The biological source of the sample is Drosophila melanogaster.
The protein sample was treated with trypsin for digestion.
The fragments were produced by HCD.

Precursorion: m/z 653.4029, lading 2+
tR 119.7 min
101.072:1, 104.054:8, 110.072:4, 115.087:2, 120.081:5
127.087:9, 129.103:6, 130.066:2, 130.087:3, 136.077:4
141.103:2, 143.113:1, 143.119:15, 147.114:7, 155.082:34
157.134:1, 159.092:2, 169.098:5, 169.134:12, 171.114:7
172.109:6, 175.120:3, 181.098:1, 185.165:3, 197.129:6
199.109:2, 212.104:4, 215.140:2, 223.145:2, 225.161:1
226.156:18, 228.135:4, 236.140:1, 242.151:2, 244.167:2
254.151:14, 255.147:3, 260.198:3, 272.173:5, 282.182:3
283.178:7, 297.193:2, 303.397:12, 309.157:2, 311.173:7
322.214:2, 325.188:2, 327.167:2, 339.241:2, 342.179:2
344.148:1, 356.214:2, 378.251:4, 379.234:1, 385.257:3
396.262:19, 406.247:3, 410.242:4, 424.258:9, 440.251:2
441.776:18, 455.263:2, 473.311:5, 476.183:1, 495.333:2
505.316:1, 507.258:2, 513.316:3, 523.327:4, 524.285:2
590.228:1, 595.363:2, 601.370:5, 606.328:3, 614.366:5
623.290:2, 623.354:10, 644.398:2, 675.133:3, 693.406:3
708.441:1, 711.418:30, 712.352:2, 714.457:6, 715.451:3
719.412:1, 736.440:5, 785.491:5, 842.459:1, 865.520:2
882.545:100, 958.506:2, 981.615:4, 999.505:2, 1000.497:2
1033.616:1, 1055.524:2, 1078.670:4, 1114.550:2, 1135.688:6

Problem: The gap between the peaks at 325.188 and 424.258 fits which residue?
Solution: The spacing comes out at 99.070. That corresponds to valine (V), residue mass 99.068.

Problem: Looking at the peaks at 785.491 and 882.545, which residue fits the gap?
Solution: Delta = 97.054; match: proline (P) (residue mass 97.053).

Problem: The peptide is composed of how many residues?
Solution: A total of 13 residues.

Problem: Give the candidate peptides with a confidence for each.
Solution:
  GIGPVPAIQNVLK (prob. 99%)

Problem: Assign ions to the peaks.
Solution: 882.55 = y8, 396.26 = a5, 441.78 = y8++, 143.12 = a2, 254.15 = internal GPV, 623.35 = internal PAIQNV, 424.26 = b5, 171.11 = b2, 147.11 = y1, 714.46 = y6, 129.10 = y1-H2O, 1135.69 = y11, 785.49 = y7, 473.31 = y4, 601.37 = y5, 410.24 = internal PAIQ, 1078.67 = y10, 981.62 = y9, 228.14 = b3, 260.20 = y2, 282.18 = internal PAI, 130.09 = y1-NH3, 406.25 = b5-H2O, 865.52 = y8-NH3, 455.26 = internal IQNV, 524.29 = internal PAIQN, 342.18 = internal QNV, 325.19 = b4, 644.40 = p-H2O++, 297.19 = a4, 101.07 = immonium Q

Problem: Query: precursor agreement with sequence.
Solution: The m/z calculates to 653.3981, so the error is +7.4 ppm.

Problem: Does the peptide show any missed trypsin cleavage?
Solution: Count: 0.